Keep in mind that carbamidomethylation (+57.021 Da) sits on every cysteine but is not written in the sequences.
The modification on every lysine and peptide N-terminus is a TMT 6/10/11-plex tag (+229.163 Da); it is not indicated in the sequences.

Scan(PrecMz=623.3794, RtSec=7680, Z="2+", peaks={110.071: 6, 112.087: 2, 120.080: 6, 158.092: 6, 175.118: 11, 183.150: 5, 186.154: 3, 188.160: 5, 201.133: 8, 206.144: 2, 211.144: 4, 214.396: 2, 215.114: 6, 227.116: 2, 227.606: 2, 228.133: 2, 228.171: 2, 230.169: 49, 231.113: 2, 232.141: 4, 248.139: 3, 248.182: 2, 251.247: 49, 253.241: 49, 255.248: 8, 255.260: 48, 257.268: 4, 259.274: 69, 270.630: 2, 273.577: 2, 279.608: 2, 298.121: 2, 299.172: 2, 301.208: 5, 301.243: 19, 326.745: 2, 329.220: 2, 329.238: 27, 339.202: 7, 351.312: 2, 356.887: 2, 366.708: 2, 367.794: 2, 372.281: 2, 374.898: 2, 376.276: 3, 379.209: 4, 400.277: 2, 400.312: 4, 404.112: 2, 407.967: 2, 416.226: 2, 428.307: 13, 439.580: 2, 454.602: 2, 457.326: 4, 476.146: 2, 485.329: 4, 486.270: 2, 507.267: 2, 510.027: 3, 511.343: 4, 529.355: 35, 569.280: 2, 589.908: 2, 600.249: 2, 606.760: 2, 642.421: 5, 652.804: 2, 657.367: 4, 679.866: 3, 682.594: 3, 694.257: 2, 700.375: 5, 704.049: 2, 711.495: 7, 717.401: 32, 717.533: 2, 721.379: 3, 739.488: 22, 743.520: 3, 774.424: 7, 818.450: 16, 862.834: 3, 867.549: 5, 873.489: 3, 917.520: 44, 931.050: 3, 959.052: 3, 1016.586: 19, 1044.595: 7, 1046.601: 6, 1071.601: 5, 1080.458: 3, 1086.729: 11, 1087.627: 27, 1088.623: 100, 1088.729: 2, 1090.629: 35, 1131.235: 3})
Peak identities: 175.118 y1, 232.141 y2, 379.209 y3, 507.267 y4, 717.401 y6, 818.450 y7, 917.520 y8, 329.238 b1, 428.307 b2, 529.355 b3, 739.488 b5, 867.549 b6, 158.092 y1-NH3, 215.114 y2-NH3, 700.375 y6-NH3, 511.343 b3-H2O, 301.243 a1, 400.312 a2, 711.495 a5, 339.202 internal PLQ, 486.270 internal PLQF, 112.087 R-NH3 immonium, 120.080 F immonium, 230.169 cleaved tag
Likeliest peptide: VVTPLQFGR (prob. 99%)
Chemical formula: C55[13C]4H97N14[15N]O14; Precursor mass error: -0.1 ppm; Matched intensity: 35%; Bonds covered: 7 of 8; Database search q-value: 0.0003; Protein: Uncharacterized protein (MGAL_10B048345, A0A8B6EE40); Protein positions: 587-595; Protein's organism: Mytilus galloprovincialis; Order not shown by the fragments: P4-L5

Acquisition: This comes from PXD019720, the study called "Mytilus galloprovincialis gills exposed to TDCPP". Species: Mytilus galloprovincialis. Sample details: run type: fraction series; material: gills; mixed conditions: control, solvent control (acetone) and TDCPP 10 µg/L at 7 and 28 days; extract: high pH reversed-phase peptide fraction; fraction: fraction 8. The proteins underwent trypsin digestion. Spectrometer: LTQ Orbitrap Elite.